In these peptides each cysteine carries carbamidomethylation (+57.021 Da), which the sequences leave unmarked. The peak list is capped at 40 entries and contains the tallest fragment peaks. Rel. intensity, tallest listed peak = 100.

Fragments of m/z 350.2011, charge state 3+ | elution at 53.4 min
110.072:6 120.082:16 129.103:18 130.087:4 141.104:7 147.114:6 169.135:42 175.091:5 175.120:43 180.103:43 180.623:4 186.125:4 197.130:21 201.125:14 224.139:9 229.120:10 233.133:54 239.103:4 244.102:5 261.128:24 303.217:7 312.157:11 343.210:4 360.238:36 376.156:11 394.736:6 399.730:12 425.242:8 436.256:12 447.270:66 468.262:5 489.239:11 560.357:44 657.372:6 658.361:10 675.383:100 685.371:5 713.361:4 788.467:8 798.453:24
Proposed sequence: IM(ox)IDLSGKR
How sure: 99%
Theoretical neutral mass: 1047.5747 Da | Explained intensity: 69% | Backbone bonds with an ion: 7 of 8 | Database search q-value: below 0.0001 | Protein match: Uncharacterized protein (101744109, A0A8R1WIC9) | Taxon: Bombyx mori | Neutral mass: 1047.581 Da | Residues the ladder does not order: I1-M2
Labelled peaks: 175.120 (y(1)), 180.623 (y(3)²⁺), 186.125 (int. GK), 197.130 (b(2)-CH4SO), 201.125 (int. LS), 224.139 (y(4)²⁺), 229.120 (int. ID), 233.133 (a(2)), 261.128 (b(2)), 303.217 (y(2)), 343.210 (y(3)-NH3), 360.238 (y(3)), 376.156 (int. M(ox)ID), 394.736 (y(7)²⁺), 425.242 (b(4)-CH4SO), 447.270 (y(4)), 489.239 (b(4)), 560.357 (y(5)), 657.372 (y(6)-H2O), 658.361 (y(6)-NH3), 675.383 (y(6)), 788.467 (y(7))

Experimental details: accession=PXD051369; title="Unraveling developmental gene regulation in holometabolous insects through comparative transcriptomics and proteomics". The biological material was derived from Bombyx mori. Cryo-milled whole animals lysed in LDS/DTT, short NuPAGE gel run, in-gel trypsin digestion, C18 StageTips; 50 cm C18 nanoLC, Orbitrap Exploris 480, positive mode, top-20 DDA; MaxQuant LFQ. Protein digestion was performed with trypsin. Recorded with HCD fragmentation (instrument: Orbitrap Exploris 480).